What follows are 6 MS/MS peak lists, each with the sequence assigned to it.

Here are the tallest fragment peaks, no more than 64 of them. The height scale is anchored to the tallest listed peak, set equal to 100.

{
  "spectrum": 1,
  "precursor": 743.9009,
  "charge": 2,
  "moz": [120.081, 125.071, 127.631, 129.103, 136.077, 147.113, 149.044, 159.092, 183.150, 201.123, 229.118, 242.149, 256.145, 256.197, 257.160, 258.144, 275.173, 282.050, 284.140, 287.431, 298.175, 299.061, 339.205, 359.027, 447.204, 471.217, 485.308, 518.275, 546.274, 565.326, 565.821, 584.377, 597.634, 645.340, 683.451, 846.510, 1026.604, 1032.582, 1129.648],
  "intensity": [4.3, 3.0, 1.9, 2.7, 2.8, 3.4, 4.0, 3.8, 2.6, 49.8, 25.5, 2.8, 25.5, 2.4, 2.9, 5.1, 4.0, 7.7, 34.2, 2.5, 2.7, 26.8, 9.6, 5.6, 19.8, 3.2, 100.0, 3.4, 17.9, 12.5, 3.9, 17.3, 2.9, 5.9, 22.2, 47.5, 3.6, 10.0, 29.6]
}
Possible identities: {"DLEPWYVVPLQK": 0.99}
Modified residues: none
Calculated monoisotopic mass: 1485.7868 Da
Observed mass: 1485.787 Da
Order not shown by the fragments: D1-L2, P9-L10
What each peak is:
y(1)-H2O	129.103
imm(Y)	136.077
y(1)	147.113
imm(W)	159.092
a(2)	201.123
b(2)	229.118
internal-LQ	242.149
internal-PW-CO	256.145
y(2)-H2O	257.160
y(2)-NH3	258.144
y(2)	275.173
internal-PW	284.140
internal-PLQ	339.205
internal-PWY	447.204
y(4)	485.308
internal-PWYV	546.274
y(9)^2	565.326
y(5)	584.377
internal-PWYVV	645.340
y(6)	683.451
y(7)	846.510
y(8)	1032.582
y(9)	1129.648

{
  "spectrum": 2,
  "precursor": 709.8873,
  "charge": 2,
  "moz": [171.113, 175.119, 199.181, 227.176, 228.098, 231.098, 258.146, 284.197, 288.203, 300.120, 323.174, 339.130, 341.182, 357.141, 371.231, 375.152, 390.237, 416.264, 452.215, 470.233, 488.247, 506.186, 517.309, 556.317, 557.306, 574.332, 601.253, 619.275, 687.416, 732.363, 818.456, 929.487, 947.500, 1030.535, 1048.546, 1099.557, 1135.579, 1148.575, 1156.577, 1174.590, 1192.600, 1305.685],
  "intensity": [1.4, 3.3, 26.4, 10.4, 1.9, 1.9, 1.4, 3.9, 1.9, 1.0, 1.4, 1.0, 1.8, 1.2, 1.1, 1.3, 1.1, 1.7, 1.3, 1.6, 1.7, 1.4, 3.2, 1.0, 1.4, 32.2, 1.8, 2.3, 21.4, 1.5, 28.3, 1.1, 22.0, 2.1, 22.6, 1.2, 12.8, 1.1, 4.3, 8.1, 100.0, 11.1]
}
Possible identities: {"ILGSTEMIGTQIR": 0.99}
Modified residues: none
Calculated monoisotopic mass: 1417.7599 Da
Observed mass: 1417.760 Da
Order not shown by the fragments: none
What each peak is:
internal-LG	171.113
y(1)	175.119
a(2)	199.181
b(2)	227.176
internal-TE	231.098
internal-LGS	258.146
b(3)	284.197
y(2)	288.203
b(4)	371.231
internal-GSTE	375.152
y(3)	416.264
y(4)	517.309
y(5)-H2O	556.317
y(5)-NH3	557.306
y(5)	574.332
y(6)	687.416
b(7)	732.363
y(7)	818.456
y(8)-H2O	929.487
y(8)	947.500
y(9)-H2O	1030.535
y(9)	1048.546
y(10)	1135.579
y(11)-H2O	1174.590
y(11)	1192.600
y(12)	1305.685

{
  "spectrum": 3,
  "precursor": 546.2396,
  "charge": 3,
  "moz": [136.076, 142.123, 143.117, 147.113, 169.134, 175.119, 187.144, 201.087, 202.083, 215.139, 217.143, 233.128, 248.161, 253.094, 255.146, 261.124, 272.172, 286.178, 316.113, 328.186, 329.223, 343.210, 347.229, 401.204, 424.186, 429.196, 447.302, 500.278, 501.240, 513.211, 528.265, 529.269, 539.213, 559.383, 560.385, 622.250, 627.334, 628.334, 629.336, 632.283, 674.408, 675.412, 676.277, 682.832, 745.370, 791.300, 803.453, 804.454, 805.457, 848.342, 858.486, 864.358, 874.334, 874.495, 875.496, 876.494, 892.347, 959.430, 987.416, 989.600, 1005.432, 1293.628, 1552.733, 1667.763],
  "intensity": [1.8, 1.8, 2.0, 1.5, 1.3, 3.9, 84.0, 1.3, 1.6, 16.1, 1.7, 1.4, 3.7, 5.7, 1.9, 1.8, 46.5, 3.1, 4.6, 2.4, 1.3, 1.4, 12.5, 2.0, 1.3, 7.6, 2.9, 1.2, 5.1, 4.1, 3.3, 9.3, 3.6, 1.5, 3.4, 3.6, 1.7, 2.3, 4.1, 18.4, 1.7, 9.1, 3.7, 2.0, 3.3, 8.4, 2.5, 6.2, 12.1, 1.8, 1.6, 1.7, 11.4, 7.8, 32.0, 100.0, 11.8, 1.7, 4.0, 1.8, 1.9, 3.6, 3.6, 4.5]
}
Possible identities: {"DHPYYDTIMNDPR": 0.99}
Modified residues: none
Calculated monoisotopic mass: 1635.6988 Da
Protein: Phosphoglycerate mutase (LOC113503204, A0A7E5WJC3)
Protein positions: 130-142
Organism: Trichoplusia ni
Observed mass: 1635.697 Da
Order not shown by the fragments: D1-H2, P3-Y4, N10-D11
What each peak is:
imm(Y)	136.076
y(1)	175.119
b(2)	253.094
y(2)-NH3	255.146
y(2)	272.172
internal-PYY	424.186
y(4)	501.240
b(4)	513.211
internal-PYYD	539.213
y(5)	632.283
b(5)	676.277
y(6)	745.370
b(6)	791.300
a(7)	864.358
b(7)-H2O	874.334
b(7)	892.347
b(8)-H2O	987.416
b(8)	1005.432

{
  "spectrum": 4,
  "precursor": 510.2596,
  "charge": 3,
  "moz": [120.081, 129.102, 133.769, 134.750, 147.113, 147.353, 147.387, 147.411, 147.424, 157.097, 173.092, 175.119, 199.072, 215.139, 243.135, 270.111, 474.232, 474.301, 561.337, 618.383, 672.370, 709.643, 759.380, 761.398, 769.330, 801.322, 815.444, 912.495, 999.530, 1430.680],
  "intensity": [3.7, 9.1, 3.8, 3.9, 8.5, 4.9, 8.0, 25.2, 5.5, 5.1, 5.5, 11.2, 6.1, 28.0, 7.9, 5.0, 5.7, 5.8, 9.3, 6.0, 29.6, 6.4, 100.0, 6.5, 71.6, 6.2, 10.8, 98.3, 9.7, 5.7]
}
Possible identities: {"IEDTASPPHAYSIK": 0.90}
Modified residues: none
Calculated monoisotopic mass: 1527.7569 Da
Observed mass: 1527.757 Da
Order not shown by the fragments: I1-E2, D3-A5, P8-I13
What each peak is:
y(1)-H2O	129.102
y(1)	147.113
a(2)	215.139
b(2)	243.135
y(7)	815.444
y(8)	912.495
y(9)	999.530

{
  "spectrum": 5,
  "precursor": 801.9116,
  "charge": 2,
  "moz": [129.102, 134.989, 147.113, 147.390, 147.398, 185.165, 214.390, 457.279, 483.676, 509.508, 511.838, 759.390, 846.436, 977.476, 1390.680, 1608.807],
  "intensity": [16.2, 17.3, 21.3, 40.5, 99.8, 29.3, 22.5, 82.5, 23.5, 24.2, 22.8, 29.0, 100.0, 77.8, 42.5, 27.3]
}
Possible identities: {"VLGQDLMSSTNPNVK": 0.90}
Modified residues: none
Calculated monoisotopic mass: 1601.8083 Da
Observed mass: 1601.809 Da
Order not shown by the fragments: V1-L2, G3-L6, S9-N11, P12-V14
What each peak is:
y(1)-H2O	129.102
y(1)	147.113
a(2)	185.165
y(4)	457.279
y(7)	759.390
y(8)	846.436
y(9)	977.476
y(13)	1390.680

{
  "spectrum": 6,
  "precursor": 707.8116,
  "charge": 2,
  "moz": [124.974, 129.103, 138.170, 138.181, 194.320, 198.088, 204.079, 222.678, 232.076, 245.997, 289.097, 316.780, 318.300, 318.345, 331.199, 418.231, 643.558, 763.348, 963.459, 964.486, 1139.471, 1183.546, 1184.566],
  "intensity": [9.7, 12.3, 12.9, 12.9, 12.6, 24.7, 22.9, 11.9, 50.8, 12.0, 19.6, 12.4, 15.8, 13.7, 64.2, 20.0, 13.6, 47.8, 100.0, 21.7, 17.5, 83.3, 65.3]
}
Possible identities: {"AC[+57.0215]GYSLDETSPSK": 0.99}
Modified residues: carbamidomethylation on C2
Calculated monoisotopic mass: 1413.6082 Da
Protein: N-alpha-acetyltransferase 40 (LOC113498728, A0A7E5W2C7)
Protein positions: 192-204
Organism: Trichoplusia ni
Observed mass: 1413.609 Da
Order not shown by the fragments: A1-C2, S5-L6, D7-T9, P11-K13
What each peak is:
y(1)-H2O	129.103
a(2)	204.079
b(2)	232.076
b(3)	289.097
y(3)	331.199
y(4)	418.231
y(7)	763.348
y(9)	963.459
y(11)	1183.546

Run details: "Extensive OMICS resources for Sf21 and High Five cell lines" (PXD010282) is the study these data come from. Species listed for the study: Spodoptera frugiperda and Trichoplusia ni. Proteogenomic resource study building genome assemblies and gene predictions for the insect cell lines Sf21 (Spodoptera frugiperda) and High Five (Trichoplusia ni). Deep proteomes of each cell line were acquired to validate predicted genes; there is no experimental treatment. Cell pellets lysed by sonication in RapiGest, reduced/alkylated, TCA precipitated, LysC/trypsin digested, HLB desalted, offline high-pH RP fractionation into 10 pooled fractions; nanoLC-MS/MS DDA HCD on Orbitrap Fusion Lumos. Protein cleavage by trypsin. Where isotope peaks gave a fragment's charge, it was converted to its singly charged m/z.